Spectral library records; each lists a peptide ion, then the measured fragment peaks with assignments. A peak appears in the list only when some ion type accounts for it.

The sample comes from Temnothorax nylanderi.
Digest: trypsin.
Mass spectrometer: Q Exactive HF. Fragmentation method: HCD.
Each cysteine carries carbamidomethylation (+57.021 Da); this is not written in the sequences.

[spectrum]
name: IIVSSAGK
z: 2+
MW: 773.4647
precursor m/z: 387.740
mz	height	Ion
84.081	5	imm. K-NH3
86.097	100	imm. L/I
129.102	9	y1-H2O
130.087	4	y1-NH3
147.113	10	y1
185.165	6	int(IV-CO)
186.124	3	y2-H2O
199.180	46	a2
204.134	16	y2
213.161	3	int(IV)
227.175	11	b2
275.172	8	y3
362.205	10	y4
449.234	15	y5
548.304	42	y6
661.387	10	y7
Reliability: 99%

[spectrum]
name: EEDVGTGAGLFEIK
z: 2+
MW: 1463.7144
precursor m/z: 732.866
mz	height	Ion
231.098	34	a2
241.082	60	b2-H2O
260.195	23	y2
356.108	99	b3-H2O
371.229	21	y3-H2O
374.120	43	b3
487.774	15	y10-H2O^2
536.303	28	y4
706.413	23	y6
834.468	35	y8
935.509	30	y9
974.530	22	y10-H2O
992.549	100	y10
1091.612	16	y11
Reliability: 99%

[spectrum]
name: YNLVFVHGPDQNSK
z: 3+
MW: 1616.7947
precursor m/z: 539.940
mz	height	Ion
185.165	21	int(LV-CO)
200.140	24	int(NL-CO)
213.161	22	int(LV)
219.149	26	int(VF-CO)
228.136	19	int(NL)
234.146	16	y2
247.144	17	int(VF)
250.120	14	a2
261.087	28	b2-NH3
278.114	60	b2
327.204	20	int(NLV)
348.188	10	y3
360.227	15	int(LVF)
441.708	84	y8^2
459.225	12	y4-NH3
476.250	11	y4
491.242	15	y9^2
564.779	25	y10^2
591.273	9	y5
614.314	11	y11^2
670.850	12	y12^2
688.326	28	y6
745.348	100	y7
882.408	69	y8
981.472	15	y9
1128.544	18	y10
Reliability: 99%